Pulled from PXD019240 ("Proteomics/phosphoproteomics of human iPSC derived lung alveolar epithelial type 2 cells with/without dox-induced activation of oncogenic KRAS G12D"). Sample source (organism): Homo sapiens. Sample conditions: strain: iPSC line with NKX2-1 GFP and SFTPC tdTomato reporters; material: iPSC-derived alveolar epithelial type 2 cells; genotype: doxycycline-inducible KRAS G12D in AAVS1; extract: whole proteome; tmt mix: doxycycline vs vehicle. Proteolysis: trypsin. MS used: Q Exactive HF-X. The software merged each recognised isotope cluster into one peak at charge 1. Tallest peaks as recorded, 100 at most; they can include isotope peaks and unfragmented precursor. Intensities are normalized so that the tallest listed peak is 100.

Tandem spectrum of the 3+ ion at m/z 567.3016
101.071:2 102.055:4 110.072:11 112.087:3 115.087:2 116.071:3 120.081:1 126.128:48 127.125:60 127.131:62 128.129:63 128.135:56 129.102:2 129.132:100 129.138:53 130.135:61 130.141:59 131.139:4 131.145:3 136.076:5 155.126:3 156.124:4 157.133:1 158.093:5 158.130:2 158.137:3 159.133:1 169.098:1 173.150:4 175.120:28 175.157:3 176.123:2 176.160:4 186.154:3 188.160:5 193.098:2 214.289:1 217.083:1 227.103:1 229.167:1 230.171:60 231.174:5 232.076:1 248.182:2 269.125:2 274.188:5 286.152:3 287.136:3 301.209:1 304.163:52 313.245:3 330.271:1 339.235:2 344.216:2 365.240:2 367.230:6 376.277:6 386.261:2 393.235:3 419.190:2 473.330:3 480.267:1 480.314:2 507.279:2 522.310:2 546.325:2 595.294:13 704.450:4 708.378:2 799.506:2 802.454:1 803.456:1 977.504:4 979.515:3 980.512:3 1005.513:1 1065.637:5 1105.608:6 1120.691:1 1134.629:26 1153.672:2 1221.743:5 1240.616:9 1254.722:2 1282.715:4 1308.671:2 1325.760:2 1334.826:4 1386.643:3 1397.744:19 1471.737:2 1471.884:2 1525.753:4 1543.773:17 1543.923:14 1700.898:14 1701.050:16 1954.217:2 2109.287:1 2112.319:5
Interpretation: (tmt)-YSDIK(tmt)SEDER
How sure: secure
Error: -0.0 ppm | Share of listed intensity explained: 73% | Bonds covered: 8 of 9 | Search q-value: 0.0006 | From protein: Zinc finger protein 609 (ZNF609, O15014) | Organism: Homo sapiens | Measured neutral mass: 1698.883 Da
Fragment assignments:
| m/z | ion |
|---|---|
| 102.055 | immonium E |
| 112.087 | immonium R-17 |
| 126.128 | reporter ion |
| 127.125 | reporter ion |
| 127.131 | reporter ion |
| 128.129 | reporter ion |
| 128.135 | reporter ion |
| 129.132 | reporter ion |
| 129.138 | reporter ion |
| 130.135 | reporter ion |
| 130.141 | reporter ion |
| 131.139 | reporter ion |
| 131.145 | reporter ion |
| 136.076 | immonium Y |
| 158.093 | y1-17 |
| 175.120 | y1 |
| 176.123 | y1 iso1 |
| 230.171 | whole tag |
| 231.174 | whole tag iso1 |
| 286.152 | y2-18 |
| 287.136 | y2-17 |
| 304.163 | y2 |
| 365.240 | a1 |
| 393.235 | b1 |
| 419.190 | y3 |
| 480.267 | b2 |
| 595.294 | b3 |
| 708.378 | b4 |
| 1065.637 | b5 |
| 1105.608 | y7 |